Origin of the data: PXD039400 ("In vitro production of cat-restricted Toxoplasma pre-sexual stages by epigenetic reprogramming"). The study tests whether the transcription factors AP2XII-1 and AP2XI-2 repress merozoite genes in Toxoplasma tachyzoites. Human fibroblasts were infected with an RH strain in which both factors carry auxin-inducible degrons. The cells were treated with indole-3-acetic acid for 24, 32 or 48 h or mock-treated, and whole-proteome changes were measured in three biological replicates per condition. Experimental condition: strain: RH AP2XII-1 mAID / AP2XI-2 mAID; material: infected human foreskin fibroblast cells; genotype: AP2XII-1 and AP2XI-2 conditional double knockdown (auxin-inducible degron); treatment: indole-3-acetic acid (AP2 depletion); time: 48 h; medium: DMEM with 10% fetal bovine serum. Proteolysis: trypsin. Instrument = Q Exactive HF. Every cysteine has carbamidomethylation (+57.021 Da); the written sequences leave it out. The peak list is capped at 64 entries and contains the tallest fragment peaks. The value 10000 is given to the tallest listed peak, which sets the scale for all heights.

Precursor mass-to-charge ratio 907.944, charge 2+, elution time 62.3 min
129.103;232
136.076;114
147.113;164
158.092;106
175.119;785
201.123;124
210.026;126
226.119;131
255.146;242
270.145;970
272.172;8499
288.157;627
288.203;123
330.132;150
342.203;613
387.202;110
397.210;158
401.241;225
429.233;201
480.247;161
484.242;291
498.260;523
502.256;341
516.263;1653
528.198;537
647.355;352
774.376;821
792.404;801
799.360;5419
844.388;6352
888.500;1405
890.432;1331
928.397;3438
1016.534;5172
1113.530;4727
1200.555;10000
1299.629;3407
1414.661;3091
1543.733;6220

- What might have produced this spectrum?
  SSLLDVSGKEPADEDPR (firm)

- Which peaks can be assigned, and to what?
  * 158.092 = y1-NH3
* 175.119 = y1
* 201.123 = SL internal
* 255.146 = y2-NH3
* 270.145 = b3-H2O
* 272.172 = y2
* 288.157 = b3
* 342.203 = LLD internal
* 387.202 = y3
* 401.241 = b4
* 429.233 = SLLD internal
* 498.260 = b5-H2O
* 516.263 = b5
* 528.198 = PADED internal
* 799.360 = y7
* 928.397 = y8
* 1016.534 = b10
* 1113.530 = y10
* 1200.555 = y11
* 1299.629 = b13
* 1414.661 = y13
* 1543.733 = b15